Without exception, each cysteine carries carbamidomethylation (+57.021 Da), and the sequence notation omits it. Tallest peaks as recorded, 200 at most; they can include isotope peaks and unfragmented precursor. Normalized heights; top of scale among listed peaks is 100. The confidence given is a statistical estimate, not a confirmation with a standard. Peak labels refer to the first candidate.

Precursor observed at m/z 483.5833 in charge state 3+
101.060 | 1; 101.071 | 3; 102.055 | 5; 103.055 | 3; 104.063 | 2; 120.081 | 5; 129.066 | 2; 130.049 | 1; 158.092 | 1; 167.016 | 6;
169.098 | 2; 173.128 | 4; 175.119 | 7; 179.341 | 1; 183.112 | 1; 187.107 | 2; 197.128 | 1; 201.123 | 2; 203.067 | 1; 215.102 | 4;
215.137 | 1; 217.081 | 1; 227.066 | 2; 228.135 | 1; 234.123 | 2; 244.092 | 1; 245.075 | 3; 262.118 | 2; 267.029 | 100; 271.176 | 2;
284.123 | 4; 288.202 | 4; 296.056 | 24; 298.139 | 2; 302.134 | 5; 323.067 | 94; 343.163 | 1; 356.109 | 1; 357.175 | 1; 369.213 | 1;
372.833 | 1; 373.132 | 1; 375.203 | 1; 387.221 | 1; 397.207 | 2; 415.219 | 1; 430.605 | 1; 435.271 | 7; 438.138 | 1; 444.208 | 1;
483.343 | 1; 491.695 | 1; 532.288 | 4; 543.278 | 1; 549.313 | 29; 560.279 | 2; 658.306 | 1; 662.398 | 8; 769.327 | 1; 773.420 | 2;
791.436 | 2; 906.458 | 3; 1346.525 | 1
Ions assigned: y1 175.12 | y2 288.20 | y3 435.27 | y4 549.31 | y5 662.40 | y6 791.44 | y7 906.46 | b2 215.10 | b3 302.13 | b4 415.22 | b5 543.28 | b6 658.31 | y1-17 158.09 | y2-17 271.18 | y4-17 532.29 | y6-18^2 387.22 | b3-18 284.12 | b4-18 397.21 | a2 187.11 | int(LQD) 357.18 | int(QDE) 373.13 | int(INF) 375.20 | int(DSLQ) 444.21 | imm Q 101.07 | imm E 102.06 | imm F 120.08
Proposed sequence: VDSLQDEINFLR (99%)
Modifications: none
Molecular formula: C63H101N17O22
Theoretical neutral mass: 1447.7307 Da
Mass error: -1.8 ppm
Bonds covered: 10 of 11
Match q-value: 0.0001
From protein: Keratin 5 (krt5, F1QV31)

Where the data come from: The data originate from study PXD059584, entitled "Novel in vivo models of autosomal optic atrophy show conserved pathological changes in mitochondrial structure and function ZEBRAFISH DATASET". Material from Danio rerio was analysed. The study tests how loss of Opa1, the gene behind autosomal optic atrophy, affects mitochondrial proteins in vivo, using zebrafish opa1 crispant larvae. Heads of opa1 crispant and buffer-injected control larvae at about 123 hours post fertilisation were compared by label-free proteomics. Recorded for this sample: material: larval heads. Digestion of the proteins employed trypsin. Data acquired on Q Exactive. Fragment m/z values are singly charged equivalents where a charge could be assigned, and as recorded otherwise.